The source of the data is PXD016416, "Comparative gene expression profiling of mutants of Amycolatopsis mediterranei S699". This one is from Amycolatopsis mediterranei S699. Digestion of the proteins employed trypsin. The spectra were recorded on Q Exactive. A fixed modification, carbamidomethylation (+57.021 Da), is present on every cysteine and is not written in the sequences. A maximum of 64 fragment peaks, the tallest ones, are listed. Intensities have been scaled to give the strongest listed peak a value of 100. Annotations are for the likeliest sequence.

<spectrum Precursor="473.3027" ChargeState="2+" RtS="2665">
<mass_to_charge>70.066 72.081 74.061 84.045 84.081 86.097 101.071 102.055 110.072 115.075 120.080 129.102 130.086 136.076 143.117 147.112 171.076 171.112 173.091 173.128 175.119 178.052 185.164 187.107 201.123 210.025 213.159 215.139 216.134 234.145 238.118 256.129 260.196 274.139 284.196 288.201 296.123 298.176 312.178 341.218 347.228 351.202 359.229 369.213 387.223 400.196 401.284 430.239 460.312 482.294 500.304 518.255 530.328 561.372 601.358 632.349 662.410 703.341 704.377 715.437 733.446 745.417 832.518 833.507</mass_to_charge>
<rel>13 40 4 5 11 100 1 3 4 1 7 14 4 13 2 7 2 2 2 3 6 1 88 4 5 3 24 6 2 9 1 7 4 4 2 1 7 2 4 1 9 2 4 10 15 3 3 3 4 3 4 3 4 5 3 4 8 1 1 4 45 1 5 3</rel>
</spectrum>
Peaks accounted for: 147.112 -> y1 +K | 234.145 -> y2 +S | 347.228 -> y3 +I | 460.312 -> y4 +L | 662.410 -> y6 +TT | 733.446 -> y7 +A | 832.518 -> y8 +V | 213.159 -> b2 +LV | 284.196 -> b3 +A | 129.102 -> y1-H2O | 130.086 -> y1-NH3 | 216.134 -> y2-H2O | 715.437 -> y7-H2O | 185.164 -> a2 | 143.117 -> int VA-CO | 171.112 -> int VA | 173.091 -> int AT | 173.128 -> int IS-CO | 201.123 -> int IS | 215.139 -> int TL | 256.129 -> int ATT-H2O | 274.139 -> int ATT | 387.223 -> int ATTL | 72.081 -> imm. V | 74.061 -> imm. T | 84.081 -> imm. K-NH3 | 86.097 -> imm. L/I
Proposed peptide: LVATTLISK
Match confidence: 99%
Modifications: none; Molecular formula: C43H80N10O13; Organism: Amycolatopsis mediterranei; Measured neutral mass: 944.591 Da